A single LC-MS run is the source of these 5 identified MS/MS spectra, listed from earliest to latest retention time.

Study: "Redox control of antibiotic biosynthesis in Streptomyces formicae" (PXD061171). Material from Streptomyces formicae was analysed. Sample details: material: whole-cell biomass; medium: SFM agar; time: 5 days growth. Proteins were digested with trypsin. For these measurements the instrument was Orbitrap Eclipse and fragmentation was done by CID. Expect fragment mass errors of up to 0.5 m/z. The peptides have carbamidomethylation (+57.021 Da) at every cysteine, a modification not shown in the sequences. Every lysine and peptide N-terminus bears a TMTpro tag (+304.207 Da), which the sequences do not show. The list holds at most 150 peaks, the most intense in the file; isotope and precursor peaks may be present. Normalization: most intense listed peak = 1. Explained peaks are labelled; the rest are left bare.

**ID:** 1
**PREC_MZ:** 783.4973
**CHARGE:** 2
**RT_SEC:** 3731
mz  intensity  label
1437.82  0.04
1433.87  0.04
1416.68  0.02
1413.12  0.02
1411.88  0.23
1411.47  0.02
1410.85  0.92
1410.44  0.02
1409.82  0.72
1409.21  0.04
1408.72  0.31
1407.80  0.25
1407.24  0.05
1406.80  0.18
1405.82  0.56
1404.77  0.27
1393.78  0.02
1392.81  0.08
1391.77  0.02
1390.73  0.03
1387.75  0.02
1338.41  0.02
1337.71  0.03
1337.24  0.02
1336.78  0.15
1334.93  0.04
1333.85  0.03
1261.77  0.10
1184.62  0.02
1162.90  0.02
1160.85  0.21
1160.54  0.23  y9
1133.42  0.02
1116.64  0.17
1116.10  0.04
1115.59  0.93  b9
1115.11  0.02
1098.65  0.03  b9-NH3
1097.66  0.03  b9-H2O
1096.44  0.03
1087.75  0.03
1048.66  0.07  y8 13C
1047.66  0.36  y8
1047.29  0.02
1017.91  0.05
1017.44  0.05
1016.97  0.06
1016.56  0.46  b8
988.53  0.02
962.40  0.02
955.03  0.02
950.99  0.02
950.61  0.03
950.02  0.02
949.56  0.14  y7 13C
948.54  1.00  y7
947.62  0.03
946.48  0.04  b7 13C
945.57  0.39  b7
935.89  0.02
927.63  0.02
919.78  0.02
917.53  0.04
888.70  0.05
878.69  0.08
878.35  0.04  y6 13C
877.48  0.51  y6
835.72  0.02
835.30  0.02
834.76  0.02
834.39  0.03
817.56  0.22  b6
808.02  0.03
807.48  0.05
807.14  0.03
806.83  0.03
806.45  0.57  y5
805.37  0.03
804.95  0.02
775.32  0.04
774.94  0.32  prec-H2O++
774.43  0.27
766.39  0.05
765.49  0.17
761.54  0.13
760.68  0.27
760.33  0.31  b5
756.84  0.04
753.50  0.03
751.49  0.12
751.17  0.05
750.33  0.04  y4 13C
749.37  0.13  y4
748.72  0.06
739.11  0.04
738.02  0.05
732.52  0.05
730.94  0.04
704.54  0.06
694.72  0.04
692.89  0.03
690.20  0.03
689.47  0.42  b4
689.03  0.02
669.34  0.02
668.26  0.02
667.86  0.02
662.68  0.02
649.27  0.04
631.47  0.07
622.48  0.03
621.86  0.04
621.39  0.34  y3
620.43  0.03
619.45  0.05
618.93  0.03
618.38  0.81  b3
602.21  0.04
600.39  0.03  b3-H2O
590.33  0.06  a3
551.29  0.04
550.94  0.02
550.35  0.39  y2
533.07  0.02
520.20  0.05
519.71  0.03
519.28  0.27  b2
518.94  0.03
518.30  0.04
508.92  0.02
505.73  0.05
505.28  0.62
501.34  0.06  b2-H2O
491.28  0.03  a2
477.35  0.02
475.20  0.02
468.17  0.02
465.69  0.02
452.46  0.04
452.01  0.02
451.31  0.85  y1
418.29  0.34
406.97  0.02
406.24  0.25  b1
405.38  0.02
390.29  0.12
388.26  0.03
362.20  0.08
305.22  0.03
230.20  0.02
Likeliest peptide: TLVAAGQAVK [confident, 99%]

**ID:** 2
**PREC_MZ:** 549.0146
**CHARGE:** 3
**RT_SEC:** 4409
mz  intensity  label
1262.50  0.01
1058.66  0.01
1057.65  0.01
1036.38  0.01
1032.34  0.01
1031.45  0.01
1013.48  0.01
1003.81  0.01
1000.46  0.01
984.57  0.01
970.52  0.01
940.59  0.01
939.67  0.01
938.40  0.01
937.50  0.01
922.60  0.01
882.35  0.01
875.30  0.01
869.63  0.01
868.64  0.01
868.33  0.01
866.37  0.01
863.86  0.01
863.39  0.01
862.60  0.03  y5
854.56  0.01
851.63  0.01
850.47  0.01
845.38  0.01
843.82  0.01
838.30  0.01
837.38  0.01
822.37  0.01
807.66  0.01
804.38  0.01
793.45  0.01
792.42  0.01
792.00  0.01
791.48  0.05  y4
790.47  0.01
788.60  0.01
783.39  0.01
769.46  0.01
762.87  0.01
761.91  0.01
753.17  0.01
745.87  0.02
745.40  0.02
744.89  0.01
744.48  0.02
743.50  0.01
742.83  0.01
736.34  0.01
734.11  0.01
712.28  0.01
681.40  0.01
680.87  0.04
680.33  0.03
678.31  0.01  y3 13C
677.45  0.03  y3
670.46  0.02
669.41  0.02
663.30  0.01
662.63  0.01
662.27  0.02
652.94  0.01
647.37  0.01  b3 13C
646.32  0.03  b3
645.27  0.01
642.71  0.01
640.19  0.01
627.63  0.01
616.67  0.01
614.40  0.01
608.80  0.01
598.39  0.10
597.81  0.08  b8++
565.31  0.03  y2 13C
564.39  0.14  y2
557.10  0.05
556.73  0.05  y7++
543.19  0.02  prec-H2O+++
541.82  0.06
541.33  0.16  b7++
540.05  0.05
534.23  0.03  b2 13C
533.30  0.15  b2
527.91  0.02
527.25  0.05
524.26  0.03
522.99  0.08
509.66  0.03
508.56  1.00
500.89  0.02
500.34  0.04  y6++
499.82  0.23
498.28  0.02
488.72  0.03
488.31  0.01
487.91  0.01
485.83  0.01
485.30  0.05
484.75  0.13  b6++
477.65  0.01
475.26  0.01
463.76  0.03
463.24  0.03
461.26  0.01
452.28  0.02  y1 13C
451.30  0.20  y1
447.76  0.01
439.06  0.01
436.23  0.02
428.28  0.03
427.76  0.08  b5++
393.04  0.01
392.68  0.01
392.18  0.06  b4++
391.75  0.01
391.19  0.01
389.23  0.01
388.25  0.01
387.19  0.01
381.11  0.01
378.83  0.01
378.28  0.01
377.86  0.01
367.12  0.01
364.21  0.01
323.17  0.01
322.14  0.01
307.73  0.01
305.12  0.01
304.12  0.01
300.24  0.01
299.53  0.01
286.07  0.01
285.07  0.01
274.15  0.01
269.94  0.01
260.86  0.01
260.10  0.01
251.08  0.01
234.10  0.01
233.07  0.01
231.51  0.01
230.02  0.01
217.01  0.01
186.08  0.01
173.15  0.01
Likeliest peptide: LDLHANLIK [confident, 99%]

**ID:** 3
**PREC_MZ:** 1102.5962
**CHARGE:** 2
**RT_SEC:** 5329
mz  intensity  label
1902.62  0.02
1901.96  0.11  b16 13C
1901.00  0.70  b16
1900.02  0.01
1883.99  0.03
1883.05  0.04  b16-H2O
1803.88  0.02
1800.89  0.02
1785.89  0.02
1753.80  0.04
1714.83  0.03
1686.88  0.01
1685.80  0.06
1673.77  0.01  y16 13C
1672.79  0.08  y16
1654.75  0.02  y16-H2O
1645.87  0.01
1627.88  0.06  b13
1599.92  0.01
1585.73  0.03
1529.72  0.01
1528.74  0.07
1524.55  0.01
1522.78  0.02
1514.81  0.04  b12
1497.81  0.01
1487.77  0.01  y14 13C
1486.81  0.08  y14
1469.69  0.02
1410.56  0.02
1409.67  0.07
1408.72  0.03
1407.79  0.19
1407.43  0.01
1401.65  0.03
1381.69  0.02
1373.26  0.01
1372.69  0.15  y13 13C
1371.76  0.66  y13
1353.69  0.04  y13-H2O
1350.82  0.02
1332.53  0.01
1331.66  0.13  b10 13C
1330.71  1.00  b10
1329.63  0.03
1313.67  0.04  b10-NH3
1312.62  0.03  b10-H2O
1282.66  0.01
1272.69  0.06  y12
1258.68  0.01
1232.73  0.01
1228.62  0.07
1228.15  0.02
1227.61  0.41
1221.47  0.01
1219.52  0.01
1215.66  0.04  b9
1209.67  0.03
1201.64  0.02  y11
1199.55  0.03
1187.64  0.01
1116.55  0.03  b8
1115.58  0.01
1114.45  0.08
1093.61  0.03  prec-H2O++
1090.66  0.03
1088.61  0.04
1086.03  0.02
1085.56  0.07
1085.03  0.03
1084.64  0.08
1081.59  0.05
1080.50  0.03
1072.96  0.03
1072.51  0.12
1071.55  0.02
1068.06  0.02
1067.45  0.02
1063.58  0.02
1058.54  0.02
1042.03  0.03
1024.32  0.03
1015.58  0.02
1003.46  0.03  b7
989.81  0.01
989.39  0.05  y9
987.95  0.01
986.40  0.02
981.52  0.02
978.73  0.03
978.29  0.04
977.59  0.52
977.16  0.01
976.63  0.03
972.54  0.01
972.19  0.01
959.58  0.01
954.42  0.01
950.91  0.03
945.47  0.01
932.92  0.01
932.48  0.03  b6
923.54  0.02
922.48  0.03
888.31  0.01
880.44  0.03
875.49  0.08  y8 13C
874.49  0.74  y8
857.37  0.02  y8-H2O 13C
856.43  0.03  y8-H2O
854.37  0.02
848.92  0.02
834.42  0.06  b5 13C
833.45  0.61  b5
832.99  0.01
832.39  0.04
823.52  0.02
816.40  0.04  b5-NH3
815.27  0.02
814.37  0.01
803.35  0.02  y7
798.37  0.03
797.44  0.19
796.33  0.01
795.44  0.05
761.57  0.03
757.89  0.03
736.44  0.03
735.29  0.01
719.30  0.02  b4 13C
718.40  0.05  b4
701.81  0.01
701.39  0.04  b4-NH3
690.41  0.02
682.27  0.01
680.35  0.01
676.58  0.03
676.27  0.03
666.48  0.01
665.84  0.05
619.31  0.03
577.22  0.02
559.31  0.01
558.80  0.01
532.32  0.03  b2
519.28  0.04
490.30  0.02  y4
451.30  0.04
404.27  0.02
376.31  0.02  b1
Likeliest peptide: ARGEDVALVDALLSADER [confident, 99%]

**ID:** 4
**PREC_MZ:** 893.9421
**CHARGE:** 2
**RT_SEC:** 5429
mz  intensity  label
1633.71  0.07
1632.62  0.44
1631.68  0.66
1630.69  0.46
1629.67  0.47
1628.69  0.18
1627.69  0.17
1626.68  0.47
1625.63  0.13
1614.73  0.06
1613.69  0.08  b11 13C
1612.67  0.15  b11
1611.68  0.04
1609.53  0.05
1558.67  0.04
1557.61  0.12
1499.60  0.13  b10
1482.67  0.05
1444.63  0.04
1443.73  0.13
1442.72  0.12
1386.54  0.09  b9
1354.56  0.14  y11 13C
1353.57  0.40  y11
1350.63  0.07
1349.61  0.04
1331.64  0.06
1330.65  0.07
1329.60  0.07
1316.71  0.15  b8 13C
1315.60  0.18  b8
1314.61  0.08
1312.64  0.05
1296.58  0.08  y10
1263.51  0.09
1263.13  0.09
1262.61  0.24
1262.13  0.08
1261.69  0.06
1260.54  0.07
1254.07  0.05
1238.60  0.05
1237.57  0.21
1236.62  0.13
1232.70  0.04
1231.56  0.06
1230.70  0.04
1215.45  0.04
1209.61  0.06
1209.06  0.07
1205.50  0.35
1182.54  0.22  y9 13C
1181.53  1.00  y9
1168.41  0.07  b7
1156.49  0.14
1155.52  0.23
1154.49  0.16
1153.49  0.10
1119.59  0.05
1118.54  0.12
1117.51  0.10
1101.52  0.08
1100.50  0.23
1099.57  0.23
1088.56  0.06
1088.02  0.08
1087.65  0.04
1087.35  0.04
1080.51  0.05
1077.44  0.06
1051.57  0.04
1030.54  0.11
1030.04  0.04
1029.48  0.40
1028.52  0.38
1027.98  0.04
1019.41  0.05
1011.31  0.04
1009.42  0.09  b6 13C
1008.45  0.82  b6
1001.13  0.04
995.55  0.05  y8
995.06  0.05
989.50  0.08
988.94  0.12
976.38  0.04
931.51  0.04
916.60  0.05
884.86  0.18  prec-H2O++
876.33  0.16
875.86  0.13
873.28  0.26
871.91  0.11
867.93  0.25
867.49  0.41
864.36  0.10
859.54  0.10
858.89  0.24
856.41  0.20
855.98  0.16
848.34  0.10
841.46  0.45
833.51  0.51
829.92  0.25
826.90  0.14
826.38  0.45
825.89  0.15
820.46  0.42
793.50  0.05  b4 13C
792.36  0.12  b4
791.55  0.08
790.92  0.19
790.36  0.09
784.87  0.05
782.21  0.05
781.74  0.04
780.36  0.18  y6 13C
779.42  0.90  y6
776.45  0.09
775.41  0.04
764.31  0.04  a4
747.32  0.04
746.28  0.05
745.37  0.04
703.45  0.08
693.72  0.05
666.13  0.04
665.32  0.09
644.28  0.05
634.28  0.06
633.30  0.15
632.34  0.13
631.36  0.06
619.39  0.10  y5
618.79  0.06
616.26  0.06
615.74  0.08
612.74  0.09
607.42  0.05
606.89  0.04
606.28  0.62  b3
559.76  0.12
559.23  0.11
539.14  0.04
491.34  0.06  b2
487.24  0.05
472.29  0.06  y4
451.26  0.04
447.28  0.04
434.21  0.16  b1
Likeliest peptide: EGDWTDCFALLR [confident, 99%]

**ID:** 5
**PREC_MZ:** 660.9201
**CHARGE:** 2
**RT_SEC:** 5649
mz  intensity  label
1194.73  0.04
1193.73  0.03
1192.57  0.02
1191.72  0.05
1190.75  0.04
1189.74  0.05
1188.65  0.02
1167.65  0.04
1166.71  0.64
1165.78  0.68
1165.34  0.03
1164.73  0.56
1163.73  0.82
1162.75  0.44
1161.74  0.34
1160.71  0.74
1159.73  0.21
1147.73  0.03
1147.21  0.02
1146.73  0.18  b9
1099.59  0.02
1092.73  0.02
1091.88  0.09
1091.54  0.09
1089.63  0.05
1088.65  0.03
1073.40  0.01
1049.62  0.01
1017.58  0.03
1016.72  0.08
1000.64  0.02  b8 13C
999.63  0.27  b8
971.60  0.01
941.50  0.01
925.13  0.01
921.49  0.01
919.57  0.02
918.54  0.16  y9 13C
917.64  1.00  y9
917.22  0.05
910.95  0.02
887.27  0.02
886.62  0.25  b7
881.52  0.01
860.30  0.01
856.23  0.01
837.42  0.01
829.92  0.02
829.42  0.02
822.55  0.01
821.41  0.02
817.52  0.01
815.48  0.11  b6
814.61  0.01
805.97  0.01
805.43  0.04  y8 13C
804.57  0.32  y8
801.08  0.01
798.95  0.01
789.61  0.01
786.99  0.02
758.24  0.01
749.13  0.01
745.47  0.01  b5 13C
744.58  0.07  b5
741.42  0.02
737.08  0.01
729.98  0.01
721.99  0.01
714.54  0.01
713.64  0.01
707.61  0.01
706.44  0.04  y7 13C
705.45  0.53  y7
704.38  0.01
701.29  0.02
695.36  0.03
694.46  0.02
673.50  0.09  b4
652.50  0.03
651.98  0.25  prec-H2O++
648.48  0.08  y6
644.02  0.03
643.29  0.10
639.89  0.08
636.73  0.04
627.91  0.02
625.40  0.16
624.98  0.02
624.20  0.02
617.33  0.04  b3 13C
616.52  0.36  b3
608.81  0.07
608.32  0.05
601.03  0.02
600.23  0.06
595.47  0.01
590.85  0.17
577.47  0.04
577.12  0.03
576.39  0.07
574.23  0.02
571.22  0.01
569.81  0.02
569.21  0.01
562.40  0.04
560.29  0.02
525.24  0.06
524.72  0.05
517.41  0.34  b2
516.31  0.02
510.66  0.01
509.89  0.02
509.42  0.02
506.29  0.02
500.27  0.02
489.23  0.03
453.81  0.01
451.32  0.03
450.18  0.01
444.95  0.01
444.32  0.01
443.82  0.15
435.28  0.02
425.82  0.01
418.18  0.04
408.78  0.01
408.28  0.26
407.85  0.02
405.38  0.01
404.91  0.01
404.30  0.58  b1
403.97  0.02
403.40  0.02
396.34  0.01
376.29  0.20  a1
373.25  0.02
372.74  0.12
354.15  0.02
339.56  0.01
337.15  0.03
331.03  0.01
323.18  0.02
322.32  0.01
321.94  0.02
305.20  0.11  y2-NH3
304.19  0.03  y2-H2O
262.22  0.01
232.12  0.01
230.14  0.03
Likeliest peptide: VLVGAAALFR [confident, 99%]